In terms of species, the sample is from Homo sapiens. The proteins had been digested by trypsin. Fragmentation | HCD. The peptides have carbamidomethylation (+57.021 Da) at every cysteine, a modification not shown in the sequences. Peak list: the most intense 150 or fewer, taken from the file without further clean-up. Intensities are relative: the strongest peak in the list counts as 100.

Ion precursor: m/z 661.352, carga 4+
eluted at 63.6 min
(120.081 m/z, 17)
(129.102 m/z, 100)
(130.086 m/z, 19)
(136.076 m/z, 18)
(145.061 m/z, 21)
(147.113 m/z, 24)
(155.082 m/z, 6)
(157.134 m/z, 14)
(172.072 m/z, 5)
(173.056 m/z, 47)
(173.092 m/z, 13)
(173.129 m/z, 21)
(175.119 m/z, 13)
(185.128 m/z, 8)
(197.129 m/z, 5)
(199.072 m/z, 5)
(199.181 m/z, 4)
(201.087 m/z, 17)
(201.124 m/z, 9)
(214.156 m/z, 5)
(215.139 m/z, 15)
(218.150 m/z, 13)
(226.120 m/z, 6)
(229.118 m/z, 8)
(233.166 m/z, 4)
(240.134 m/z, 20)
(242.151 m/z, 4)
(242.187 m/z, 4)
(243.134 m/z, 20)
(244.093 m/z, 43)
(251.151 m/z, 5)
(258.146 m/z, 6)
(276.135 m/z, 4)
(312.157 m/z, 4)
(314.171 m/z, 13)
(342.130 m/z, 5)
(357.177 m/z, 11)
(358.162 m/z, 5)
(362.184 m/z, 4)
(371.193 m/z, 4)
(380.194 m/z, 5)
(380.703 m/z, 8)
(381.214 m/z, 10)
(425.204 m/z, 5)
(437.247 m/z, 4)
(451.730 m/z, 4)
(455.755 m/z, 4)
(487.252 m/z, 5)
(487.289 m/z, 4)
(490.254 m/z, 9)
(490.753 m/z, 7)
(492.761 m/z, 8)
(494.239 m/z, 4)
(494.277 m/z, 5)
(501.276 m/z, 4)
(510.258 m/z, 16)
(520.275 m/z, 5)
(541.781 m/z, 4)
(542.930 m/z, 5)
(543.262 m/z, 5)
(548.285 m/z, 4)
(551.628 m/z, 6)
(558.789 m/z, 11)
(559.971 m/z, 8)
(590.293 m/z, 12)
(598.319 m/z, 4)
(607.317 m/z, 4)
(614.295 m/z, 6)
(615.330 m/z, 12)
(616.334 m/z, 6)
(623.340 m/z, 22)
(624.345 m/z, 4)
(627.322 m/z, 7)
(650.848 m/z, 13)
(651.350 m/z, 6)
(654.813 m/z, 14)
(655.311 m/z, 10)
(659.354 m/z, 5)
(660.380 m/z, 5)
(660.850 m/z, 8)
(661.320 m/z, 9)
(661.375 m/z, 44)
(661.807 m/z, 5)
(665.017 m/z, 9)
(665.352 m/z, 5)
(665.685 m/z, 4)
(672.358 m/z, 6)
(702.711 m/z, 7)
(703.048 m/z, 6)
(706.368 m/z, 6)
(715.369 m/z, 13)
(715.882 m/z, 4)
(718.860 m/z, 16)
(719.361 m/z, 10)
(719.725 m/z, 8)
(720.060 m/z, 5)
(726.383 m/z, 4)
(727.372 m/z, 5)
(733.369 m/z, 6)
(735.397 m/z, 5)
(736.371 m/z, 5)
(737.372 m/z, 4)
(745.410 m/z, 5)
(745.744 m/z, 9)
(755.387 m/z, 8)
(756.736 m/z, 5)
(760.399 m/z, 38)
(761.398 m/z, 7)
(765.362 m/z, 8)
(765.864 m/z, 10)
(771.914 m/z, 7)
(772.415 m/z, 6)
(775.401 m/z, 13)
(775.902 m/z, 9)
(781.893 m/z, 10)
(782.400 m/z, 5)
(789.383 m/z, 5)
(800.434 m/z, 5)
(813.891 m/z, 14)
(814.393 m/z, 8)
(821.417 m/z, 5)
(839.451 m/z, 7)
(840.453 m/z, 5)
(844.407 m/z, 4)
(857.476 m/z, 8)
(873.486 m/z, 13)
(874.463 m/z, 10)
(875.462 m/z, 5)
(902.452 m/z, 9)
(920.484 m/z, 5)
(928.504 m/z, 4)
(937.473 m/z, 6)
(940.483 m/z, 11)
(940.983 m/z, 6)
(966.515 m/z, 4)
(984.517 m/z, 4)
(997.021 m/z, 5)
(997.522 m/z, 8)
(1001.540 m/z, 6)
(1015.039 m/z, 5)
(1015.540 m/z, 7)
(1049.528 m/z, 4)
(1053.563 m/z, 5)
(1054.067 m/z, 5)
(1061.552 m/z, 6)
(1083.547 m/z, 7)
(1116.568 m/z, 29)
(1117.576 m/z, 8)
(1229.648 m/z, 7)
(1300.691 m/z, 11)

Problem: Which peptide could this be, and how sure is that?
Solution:
1. (+43.01)-EALEKTEKQLEAIDQLHLEYAK | very strong

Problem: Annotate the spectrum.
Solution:
- 129.102: y1-18
- 130.086: y1-17
- 136.076: Y immonium
- 145.061: a1
- 147.113: y1
- 157.134: int AL-28
- 173.056: b1
- 173.092: int EA-28
- 185.128: int AL
- 201.087: int EA
- 201.124: y2-17
- 214.156: int QL-28
- 215.139: int LE-28
- 218.150: y2
- 229.118: int ID
- 240.134: int EK-18
- 242.151: int QL
- 243.134: int LE
- 244.093: b2
- 251.151: int LH
- 258.146: int EK
- 314.171: int ALE
- 357.177: b3
- 362.184: int HLE-18
- 371.193: int QLE
- 380.194: int HLE
- 380.703: y6^2
- 381.214: y3
- 437.247: y7^2
- 487.252: int TEKQ
- 487.289: int KTEK
- 492.761: y8-17^2
- 494.239: int DQLH
- 501.276: y8^2
- 510.258: y4
- 541.781: b9-18^2
- 558.789: y9^2
- 598.319: b10-18^2
- 615.330: y10^2
- 623.340: y5
- 624.345: y5+i
- 650.848: y11^2
- 651.350: y11^2+i
- 706.368: y12-18^2
- 715.369: b6
- 719.725: y18^3
- 720.060: y18^3+i
- 755.387: b13-17^2
- 760.399: y6
- 761.398: y6+i
- 771.914: y13^2
- 772.415: y13^2+i
- 800.434: y20^3
- 821.417: b14^2
- 844.407: b7
- 873.486: y7
- 984.517: y8-17
- 1001.540: y8
- 1015.039: y17^2
- 1015.540: y17^2+i
- 1116.568: y9
- 1117.576: y9+i
- 1229.648: y10
- 1300.691: y11

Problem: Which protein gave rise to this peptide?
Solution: Alpha-actinin-4 (ACTN4, O43707), residues 514 to 535.

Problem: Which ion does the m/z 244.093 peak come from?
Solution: The annotation at m/z 244.093 is b2, which stands for the first 2 residues (EA), charge 1+.